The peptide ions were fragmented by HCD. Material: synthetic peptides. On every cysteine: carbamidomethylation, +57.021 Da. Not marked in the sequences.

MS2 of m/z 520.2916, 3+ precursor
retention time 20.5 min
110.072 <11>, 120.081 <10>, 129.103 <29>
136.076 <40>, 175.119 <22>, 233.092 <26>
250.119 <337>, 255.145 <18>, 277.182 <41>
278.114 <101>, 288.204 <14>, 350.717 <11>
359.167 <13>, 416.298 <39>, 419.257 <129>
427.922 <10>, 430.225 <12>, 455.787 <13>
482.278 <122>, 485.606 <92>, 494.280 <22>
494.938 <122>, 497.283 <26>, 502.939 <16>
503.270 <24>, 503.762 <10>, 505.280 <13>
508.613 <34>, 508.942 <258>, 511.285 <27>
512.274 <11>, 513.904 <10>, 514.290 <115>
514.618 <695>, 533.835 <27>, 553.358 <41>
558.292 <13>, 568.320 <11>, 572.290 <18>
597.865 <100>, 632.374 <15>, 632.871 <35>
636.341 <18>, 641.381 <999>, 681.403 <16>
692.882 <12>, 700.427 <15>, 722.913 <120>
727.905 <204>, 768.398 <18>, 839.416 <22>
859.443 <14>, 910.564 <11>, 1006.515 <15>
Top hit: NYSQRPLFHKLR
Confidence: 99%
Modified residues: none
Chemical formula: C71H111N23O17
Calculated mass: 1557.8528 Da
Explained intensity: 72%
Cleavages seen: 10 of 11
Residues the ladder does not order: P6-L7
Identified fragments: H immonium = 110.072, F immonium = 120.081, Y immonium = 136.076, y1 = 175.119, a2 = 250.119, y4++ = 277.182, b2 = 278.114, y2 = 288.204, y5++ = 350.717, y3 = 416.298, y10+++ = 427.922, b7++ = 430.225, y7++ = 455.787, y11+++ = 482.278, b8++ = 503.762, precursor-H2O+++ = 514.290, precursor-NH3+++ = 514.618, y8++ = 533.835, y4 = 553.358, b9++ = 572.290, y9++ = 597.865, y10-H2O++ = 632.374, y10-NH3++ = 632.871, b10++ = 636.341, y10++ = 641.381, b11++ = 692.882, y5 = 700.427, y11++ = 722.913, b7 = 859.443, y7 = 910.564, b8 = 1006.515